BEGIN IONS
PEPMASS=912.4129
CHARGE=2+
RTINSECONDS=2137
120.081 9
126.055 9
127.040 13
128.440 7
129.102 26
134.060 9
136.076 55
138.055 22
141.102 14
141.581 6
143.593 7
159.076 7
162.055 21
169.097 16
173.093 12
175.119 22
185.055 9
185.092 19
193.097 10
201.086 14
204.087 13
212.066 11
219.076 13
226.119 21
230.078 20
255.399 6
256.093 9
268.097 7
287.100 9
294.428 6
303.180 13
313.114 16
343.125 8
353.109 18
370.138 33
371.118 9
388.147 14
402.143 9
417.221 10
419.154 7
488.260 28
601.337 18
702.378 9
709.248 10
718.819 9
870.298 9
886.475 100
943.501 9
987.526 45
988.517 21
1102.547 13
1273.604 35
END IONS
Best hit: DNTGYGNDTPSTLANGAR, near certain
Calculated mass: 1822.8082 Da; Error: +1.7 ppm; Intensity explained: 55%; Precursor neutral mass: 1822.811 Da; Order not fixed by the main ion series: D1-N2, T3-G4, G6-N7, P10-T12, G16-A17
Peak assignments: 175.119 -> y1 | 303.180 -> y3 | 417.221 -> y4 | 488.260 -> y5 | 601.337 -> y6 | 886.475 -> y9 | 987.526 -> y10 | 1102.547 -> y11 | 1273.604 -> y13 | 230.078 -> b2 | 388.147 -> b4 | 212.066 -> b2-H2O | 313.114 -> b3-H2O | 370.138 -> b4-H2O | 371.118 -> b4-NH3 | 159.076 -> TG internal | 185.092 -> PS internal | 287.100 -> GND internal | 136.076 -> immonium Y

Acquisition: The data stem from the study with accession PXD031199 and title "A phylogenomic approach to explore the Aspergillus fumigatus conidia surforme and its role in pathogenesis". Sample details: material: conidial surface peptides (trypsin shaving); medium: potato dextrose agar. The proteins were cleaved with trypsin. Instrument of acquisition: Q Exactive HF.